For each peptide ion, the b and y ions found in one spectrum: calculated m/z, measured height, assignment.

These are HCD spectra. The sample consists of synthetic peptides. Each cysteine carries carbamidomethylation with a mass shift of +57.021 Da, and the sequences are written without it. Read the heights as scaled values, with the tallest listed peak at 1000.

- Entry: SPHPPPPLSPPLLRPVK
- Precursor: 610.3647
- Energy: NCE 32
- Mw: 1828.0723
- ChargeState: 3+
#M/Z | rel_int | label
147.113 | 60 | y1
185.092 | 50 | b2
258.632 | 30 | b5²⁺
307.158 | 310 | b6²⁺
322.151 | 130 | b3
343.234 | 20 | y3
355.685 | 180 | b7²⁺
411.782 | 260 | y7²⁺
412.227 | 50 | b8²⁺
419.204 | 40 | b4
455.743 | 40 | b9²⁺
460.308 | 1000 | y8²⁺
499.335 | 30 | y4
503.824 | 60 | y9²⁺
516.257 | 90 | b5
608.892 | 20 | y11²⁺
612.419 | 60 | y5
613.309 | 50 | b6
657.419 | 120 | y12²⁺
705.945 | 110 | y13²⁺
710.362 | 10 | b7
725.503 | 80 | y6
754.472 | 170 | y14²⁺
822.556 | 890 | y7
910.478 | 240 | b9
919.609 | 470 | y8
1006.641 | 80 | y9
1119.725 | 10 | y10
1216.778 | 10 | y11
1313.830 | 20 | y12

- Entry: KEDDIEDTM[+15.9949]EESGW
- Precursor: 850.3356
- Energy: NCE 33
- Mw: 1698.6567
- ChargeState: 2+
#M/Z | rel_int | label
205.097 | 1000 | y1
258.145 | 50 | b2
262.119 | 770 | y2
349.151 | 180 | y3
373.172 | 130 | b3
423.180 | 10 | b7²⁺
473.704 | 30 | b8²⁺
478.193 | 30 | y4
488.199 | 170 | b4
547.221 | 20 | b9²⁺
601.283 | 250 | b5
607.236 | 10 | y5
611.743 | 20 | b10²⁺
730.325 | 200 | b6
845.352 | 210 | b7
946.400 | 120 | b8
1093.435 | 70 | b9
1222.478 | 70 | b10
1351.521 | 40 | b11

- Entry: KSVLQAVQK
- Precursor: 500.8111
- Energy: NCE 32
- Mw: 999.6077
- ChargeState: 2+
#M/Z | rel_int | label
147.113 | 467 | y1
216.134 | 93 | b2
275.171 | 267 | y2
278.676 | 53 | b5²⁺
314.195 | 40 | b6²⁺
315.203 | 80 | b3
374.240 | 160 | y3
436.764 | 27 | y8²⁺
445.277 | 227 | y4
573.336 | 227 | y5
627.382 | 320 | b6
686.420 | 467 | y6
785.488 | 440 | y7
854.509 | 187 | b8
872.520 | 1000 | y8

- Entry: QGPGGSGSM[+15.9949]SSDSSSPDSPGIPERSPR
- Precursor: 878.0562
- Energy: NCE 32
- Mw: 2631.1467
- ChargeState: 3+
#M/Z | rel_int | label
175.119 | 30 | y1
186.087 | 50 | b2
258.156 | 60 | y4²⁺
272.172 | 40 | y2
283.140 | 30 | b3
340.162 | 20 | b4
359.204 | 30 | y3
371.204 | 240 | y6²⁺
397.183 | 10 | b5
427.746 | 10 | y7²⁺
456.257 | 30 | y8²⁺
504.783 | 210 | y9²⁺
515.305 | 40 | y4
548.299 | 1000 | y10²⁺
605.812 | 20 | y11²⁺
654.339 | 220 | y12²⁺
697.855 | 100 | y13²⁺
741.371 | 130 | y14²⁺
784.887 | 520 | y15²⁺
842.400 | 140 | y16²⁺
885.916 | 220 | y17²⁺
929.432 | 330 | y18²⁺
1002.950 | 90 | y19²⁺
1008.559 | 20 | y9
1046.466 | 90 | y20²⁺
1074.977 | 170 | y21²⁺
1095.591 | 150 | y10
1118.493 | 100 | y22²⁺
1147.004 | 80 | y23²⁺
1175.514 | 90 | y24²⁺
1224.041 | 90 | y25²⁺
1252.551 | 20 | y26²⁺

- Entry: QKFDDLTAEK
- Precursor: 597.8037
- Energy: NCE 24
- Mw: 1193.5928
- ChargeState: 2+
#M/Z | rel_int | label
147.113 | 250 | y1
347.193 | 125 | y3
448.240 | 125 | y4
533.774 | 250 | y9²⁺
561.324 | 250 | y5
676.351 | 250 | y6
791.378 | 250 | y7
938.447 | 1000 | y8

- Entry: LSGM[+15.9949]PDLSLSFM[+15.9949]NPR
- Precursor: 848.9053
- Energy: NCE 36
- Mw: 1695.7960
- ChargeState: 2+
#M/Z | rel_int | label
175.119 | 111 | y1
201.123 | 133 | b2
258.145 | 1000 | b3
272.172 | 378 | y2
386.215 | 311 | y3
405.180 | 378 | b4
533.250 | 111 | y4
617.260 | 44 | b6
646.819 | 44 | y11²⁺
680.318 | 178 | y5
767.350 | 489 | y6
880.435 | 289 | y7
967.467 | 511 | y8
1080.551 | 244 | y9
1195.578 | 111 | y10
1292.630 | 622 | y11

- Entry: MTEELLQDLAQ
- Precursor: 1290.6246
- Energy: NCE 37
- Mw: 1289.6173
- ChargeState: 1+
#M/Z | rel_int | label
147.076 | 247 | y1
218.114 | 161 | y2
233.095 | 495 | b2
331.198 | 32 | y3
362.138 | 484 | b3
491.181 | 1000 | b4
604.265 | 333 | b5
717.349 | 65 | b6

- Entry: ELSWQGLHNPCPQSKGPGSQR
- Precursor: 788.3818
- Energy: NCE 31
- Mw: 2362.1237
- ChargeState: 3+
#M/Z | rel_int | label
175.119 | 261 | y1
243.134 | 283 | b2
303.178 | 43 | y2
330.166 | 152 | b3
365.204 | 87 | y7²⁺
472.749 | 43 | y9²⁺
521.275 | 478 | y10²⁺
533.259 | 152 | b9²⁺
544.284 | 348 | y5
601.305 | 1000 | y6
649.817 | 457 | y12²⁺
701.325 | 65 | b6
706.839 | 370 | y13²⁺
729.400 | 283 | y7
775.368 | 478 | y14²⁺
816.432 | 500 | y8
831.910 | 65 | y15²⁺
860.421 | 652 | y16²⁺
924.450 | 217 | y17²⁺
944.491 | 87 | y9
951.468 | 65 | b8
1017.490 | 174 | y18²⁺
1041.544 | 957 | y10
1061.006 | 283 | y19²⁺
1065.511 | 152 | b9
1201.574 | 43 | y11
1298.627 | 783 | y12
1322.595 | 43 | b11
1412.670 | 196 | y13
1549.729 | 43 | y14

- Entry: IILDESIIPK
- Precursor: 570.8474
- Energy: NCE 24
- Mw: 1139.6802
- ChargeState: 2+
#M/Z | rel_int | label
227.175 | 600 | b2
244.166 | 220 | y2
340.259 | 40 | b3
357.250 | 40 | y3
455.286 | 20 | b4
457.763 | 60 | y8²⁺
514.305 | 40 | y9²⁺
557.366 | 30 | y5
671.361 | 60 | b6
686.408 | 60 | y6
784.445 | 40 | b7
801.435 | 210 | y7
897.529 | 20 | b8
914.519 | 1000 | y8
1027.603 | 70 | y9

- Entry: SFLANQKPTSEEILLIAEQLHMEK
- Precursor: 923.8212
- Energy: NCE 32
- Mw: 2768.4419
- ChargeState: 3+
#M/Z | rel_int | label
147.113 | 170 | y1
235.108 | 480 | b2
276.155 | 70 | y2
348.192 | 370 | b3
407.196 | 190 | y3
419.229 | 170 | b4
493.242 | 100 | y8²⁺
533.272 | 50 | b5
544.255 | 500 | y4
549.784 | 220 | y9²⁺
602.304 | 100 | b11²⁺
606.326 | 140 | y10²⁺
657.339 | 270 | y5
661.330 | 140 | b6
662.868 | 80 | y11²⁺
666.825 | 830 | b12²⁺
723.367 | 340 | b13²⁺
779.909 | 150 | b14²⁺
785.397 | 330 | y6
789.425 | 90 | b7
836.451 | 50 | b15²⁺
914.440 | 490 | y7
985.477 | 1000 | y8
991.019 | 50 | y17²⁺
1074.558 | 60 | b10
1098.561 | 860 | y9
1176.117 | 40 | y20²⁺
1203.600 | 110 | b11
1211.645 | 540 | y10
1324.729 | 320 | y11
1332.643 | 470 | b12
1437.813 | 60 | y12
1445.727 | 160 | b13
1558.811 | 70 | b14